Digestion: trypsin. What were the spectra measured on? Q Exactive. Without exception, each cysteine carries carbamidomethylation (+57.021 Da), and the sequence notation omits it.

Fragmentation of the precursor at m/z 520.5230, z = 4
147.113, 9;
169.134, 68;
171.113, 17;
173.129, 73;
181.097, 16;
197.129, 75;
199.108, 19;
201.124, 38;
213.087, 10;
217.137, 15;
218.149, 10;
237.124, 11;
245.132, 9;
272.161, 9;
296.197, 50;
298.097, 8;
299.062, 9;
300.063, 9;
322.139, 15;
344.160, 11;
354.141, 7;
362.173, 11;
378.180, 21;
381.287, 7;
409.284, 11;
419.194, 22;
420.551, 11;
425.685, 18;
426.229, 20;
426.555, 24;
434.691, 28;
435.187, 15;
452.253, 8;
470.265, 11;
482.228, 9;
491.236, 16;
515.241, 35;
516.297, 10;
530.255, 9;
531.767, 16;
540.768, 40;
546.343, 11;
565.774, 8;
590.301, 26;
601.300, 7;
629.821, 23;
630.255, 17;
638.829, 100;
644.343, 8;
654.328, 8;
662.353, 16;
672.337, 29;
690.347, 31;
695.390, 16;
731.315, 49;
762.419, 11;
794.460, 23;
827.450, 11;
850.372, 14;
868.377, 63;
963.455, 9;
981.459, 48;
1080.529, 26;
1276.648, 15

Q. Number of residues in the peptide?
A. It has 19 residues.

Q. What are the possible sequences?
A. SLAPTYGIPVVLHTDHCAK
Certainty: 99%

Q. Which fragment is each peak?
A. 147.113 -> y1, 169.134 -> int(PV-CO), 171.113 -> int(GI), 173.129 -> a2, 181.097 -> int(PT-H2O), 197.129 -> int(PV), 199.108 -> int(PT), 201.124 -> b2, 218.149 -> y2, 272.161 -> b3, 296.197 -> int(PVV), 298.097 -> int(HC), 322.139 -> int(TYG), 344.160 -> int(PTY-H2O), 354.141 -> int(HTD), 362.173 -> int(PTY), 378.180 -> y3, 409.284 -> int(IPVV), 419.194 -> int(PTYG), 425.685 -> y7-H2O^2, 434.691 -> y7^2, 452.253 -> b5-H2O, 470.265 -> b5, 482.228 -> y8-H2O^2, 491.236 -> y8^2, 515.241 -> y4, 531.767 -> y9-H2O^2, 540.768 -> y9^2, 546.343 -> int(PVVLH), 590.301 -> y10^2, 629.821 -> y11-H2O^2, 638.829 -> y11^2, 662.353 -> a7, 672.337 -> b7-H2O, 690.347 -> b7, 731.315 -> y6, 850.372 -> y7-H2O, 868.377 -> y7, 963.455 -> y8-H2O, 981.459 -> y8, 1080.529 -> y9, 1276.648 -> y11

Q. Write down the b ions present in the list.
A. b2, b3, b5 and b7.

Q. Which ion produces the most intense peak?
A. At m/z 638.829 the ion is y11^2, which denotes the last 11 residues (PVVLHTDHCAK), charge 2+.

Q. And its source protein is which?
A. Fructose-bisphosphate aldolase (FUG_LOCUS55383, A0A2H3FZY5, Gibberella zeae), residues 96 to 114.

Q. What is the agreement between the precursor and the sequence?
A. Theoretical m/z 520.5228; mass error +0.5 ppm.